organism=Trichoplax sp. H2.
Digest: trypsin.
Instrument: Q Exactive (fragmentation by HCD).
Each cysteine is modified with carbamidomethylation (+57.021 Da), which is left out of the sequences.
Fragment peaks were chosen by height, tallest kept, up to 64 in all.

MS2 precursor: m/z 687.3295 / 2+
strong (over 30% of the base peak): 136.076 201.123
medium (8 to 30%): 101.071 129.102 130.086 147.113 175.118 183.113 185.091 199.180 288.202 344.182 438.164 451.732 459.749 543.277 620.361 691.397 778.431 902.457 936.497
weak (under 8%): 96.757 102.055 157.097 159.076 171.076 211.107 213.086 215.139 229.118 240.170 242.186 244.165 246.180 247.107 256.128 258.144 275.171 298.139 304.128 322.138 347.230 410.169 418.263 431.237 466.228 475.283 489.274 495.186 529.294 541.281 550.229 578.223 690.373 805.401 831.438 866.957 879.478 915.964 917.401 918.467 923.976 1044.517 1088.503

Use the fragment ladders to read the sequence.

At charge 2+, a precursor m/z of 687.3295 gives a neutral mass of 1372.644 Da.

Beginning at water plus a proton (19.018), read the y ions from the C-terminus:
y1 147.113: +128.095 = K
y2 246.180: +99.067 = V
y3 347.230: +101.050 = T
y4 418.263: +71.033 = A
y6 620.361: +202.098 = possibly T + T
y7 691.397: +71.036 = A
y8 778.431: +87.034 = S
y9 879.478: +101.047 = T
y10 936.497: +57.019 = G
What is left from the last y ion to MH+: 437.15 = residues not identified by this step

b ladder from the N-terminus, baseline proton = 1.007:
b(n) 438.164: +437.157 = residues not identified by this step
b(n) 495.186: +57.022 = G

So far the sequence reads [437.157 Da]GTSA[202.098 Da]ATVK, with masses in place of the unread parts.

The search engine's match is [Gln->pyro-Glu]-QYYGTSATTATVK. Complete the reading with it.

The gap of 437.157 is [Gln->pyro-Glu]-QYY, calculated 437.159.
The gap of 202.098 is TT, calculated 202.095.
Its calculated mass is 1372.651 Da, and the precursor gives 1372.644.

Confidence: very strong
Fragment annotation: {"136.076": "immonium Y", "201.123": "internal TV", "129.102": "y1-H2O", "147.113": "y1", "778.431": "y8", "936.497": "y10", "691.397": "y7", "183.113": "internal TV-H2O", "459.749": "y10-H2O²⁺", "620.361": "y6", "438.164": "b3", "130.086": "y1-NH3", "101.071": "immonium Q", "347.230": "y3", "541.281": "y11-H2O²⁺", "879.478": "y9", "159.076": "internal GT", "410.169": "a3", "247.107": "a2", "431.237": "y9-H2O²⁺", "495.186": "b4", "304.128": "internal YGT-H2O", "418.263": "y4", "246.180": "y2", "578.223": "b5-H2O", "322.138": "internal YGT"}